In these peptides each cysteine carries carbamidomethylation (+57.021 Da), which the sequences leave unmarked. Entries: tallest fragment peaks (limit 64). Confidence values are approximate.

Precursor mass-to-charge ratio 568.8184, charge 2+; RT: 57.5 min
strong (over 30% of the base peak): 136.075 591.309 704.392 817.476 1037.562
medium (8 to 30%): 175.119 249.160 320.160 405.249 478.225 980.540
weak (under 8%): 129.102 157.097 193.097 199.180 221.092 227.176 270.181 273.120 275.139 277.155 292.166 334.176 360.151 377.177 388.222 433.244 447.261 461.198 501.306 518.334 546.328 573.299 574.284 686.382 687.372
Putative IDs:
* VGYIIITSDR, secure
Modifications: none | Molecular formula: C51H85N13O16 | Error: -1.3 ppm | Intensity explained: 98% | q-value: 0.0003 | Precursor neutral mass: 1135.622 Da
Peak labels: 129.102 -> a2, 136.075 -> imm. Y, 157.097 -> b2, 175.119 -> y1, 193.097 -> internal GY-CO, 199.180 -> internal II-CO, 221.092 -> internal GY, 227.176 -> internal II, 249.160 -> internal YI-CO, 273.120 -> y2-NH3, 277.155 -> internal YI, 292.166 -> a3, 320.160 -> b3, 334.176 -> internal GYI, 360.151 -> y3-NH3, 377.177 -> y3, 405.249 -> a4, 433.244 -> b4, 447.261 -> internal GYII, 461.198 -> y4-NH3, 478.225 -> y4, 518.334 -> a5, 546.328 -> b5, 573.299 -> y5-H2O, 574.284 -> y5-NH3, 591.309 -> y5, 686.382 -> y6-H2O, 687.372 -> y6-NH3, 704.392 -> y6, 817.476 -> y7, 980.540 -> y8, 1037.562 -> y9

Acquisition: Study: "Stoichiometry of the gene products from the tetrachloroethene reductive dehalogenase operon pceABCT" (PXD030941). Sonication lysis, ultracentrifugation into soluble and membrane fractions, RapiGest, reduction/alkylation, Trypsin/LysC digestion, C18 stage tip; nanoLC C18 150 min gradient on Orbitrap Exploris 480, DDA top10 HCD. Digested with trypsin. MS used: Orbitrap Exploris 480.